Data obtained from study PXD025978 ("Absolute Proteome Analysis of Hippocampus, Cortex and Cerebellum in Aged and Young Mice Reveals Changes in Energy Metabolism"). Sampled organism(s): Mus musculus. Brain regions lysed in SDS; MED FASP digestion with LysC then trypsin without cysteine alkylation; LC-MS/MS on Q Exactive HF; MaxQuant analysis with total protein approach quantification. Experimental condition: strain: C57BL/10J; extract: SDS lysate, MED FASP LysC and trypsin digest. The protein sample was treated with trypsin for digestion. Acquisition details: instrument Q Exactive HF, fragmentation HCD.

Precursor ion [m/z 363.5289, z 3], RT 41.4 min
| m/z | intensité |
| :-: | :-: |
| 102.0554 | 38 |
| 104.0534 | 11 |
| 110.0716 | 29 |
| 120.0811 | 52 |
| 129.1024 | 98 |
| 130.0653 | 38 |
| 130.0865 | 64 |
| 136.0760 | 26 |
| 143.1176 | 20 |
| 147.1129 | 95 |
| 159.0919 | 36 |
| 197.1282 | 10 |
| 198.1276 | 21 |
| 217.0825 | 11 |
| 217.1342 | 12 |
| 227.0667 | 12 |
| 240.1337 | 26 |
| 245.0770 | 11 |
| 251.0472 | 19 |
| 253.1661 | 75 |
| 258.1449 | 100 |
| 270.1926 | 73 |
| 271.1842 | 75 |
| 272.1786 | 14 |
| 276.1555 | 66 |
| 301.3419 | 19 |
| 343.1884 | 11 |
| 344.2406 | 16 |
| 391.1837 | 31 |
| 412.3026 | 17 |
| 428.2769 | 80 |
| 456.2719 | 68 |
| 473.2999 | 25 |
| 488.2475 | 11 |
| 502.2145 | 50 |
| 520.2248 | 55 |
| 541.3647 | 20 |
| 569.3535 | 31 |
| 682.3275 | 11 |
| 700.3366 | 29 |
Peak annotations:
y1	147.1129
y2	276.1555
y3	391.1837
y4	520.2248
y7(2+)	488.2475
b2	270.1926
b3	456.2719
b4	569.3535
y1-H2O	129.1024
y1-NH3	130.0865
y2-H2O	258.1449
y4-H2O	502.2145
b2-NH3	253.1661
a3	428.2769
a4	541.3647
internal ED-CO	217.0825
internal ED-H2O	227.0667
internal ED	245.0770
internal RW	343.1884
immonium E	102.0554
immonium W	159.0919
Top hit: IRWIEDEK
Probability: 99%
PTMs: none
Monoisotopic mass: 1087.5662 Da
Matched intensity: 69%
Backbone bonds with an ion: 7 of 7
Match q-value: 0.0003